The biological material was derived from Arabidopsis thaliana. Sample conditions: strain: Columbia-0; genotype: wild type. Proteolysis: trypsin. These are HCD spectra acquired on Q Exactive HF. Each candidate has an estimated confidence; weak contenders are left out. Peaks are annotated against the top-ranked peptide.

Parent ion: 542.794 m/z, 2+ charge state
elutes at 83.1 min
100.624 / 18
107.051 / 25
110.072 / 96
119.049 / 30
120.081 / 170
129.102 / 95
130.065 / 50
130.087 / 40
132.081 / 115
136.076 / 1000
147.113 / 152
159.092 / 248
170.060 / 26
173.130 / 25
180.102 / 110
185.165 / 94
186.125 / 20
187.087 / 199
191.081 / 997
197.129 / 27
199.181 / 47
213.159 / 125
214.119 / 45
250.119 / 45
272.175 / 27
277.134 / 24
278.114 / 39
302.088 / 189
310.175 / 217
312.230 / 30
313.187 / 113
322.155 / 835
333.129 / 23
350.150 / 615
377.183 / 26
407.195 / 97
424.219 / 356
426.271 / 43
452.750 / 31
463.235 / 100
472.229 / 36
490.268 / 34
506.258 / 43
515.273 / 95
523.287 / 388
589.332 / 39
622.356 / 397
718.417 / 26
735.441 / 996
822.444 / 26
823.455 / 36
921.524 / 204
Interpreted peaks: 147.11: y1, 310.18: y2, 424.22: y3, 523.29: y4, 622.36: y5, 735.44: y6, 921.52: y7, 350.15: b2, 463.24: b3, 129.10: y1-H2O, 130.09: y1-NH3, 407.20: y3-NH3, 506.26: y4-NH3, 718.42: y6-NH3, 452.75: y7-NH3 2+, 322.16: a2, 185.17: int(LV-CO), 186.13: int(VN-CO), 213.16: int(LV), 214.12: int(VN), 250.12: int(NY-CO), 278.11: int(NY), 312.23: int(LVV), 313.19: int(VVN), 377.18: int(VNY), 426.27: int(LVVN), 136.08: imm. Y, 159.09: imm. W
Best candidate: YWLVVNYK (secure)
Elemental formula: C55H77N11O12
Backbone bonds with an ion: 7 of 7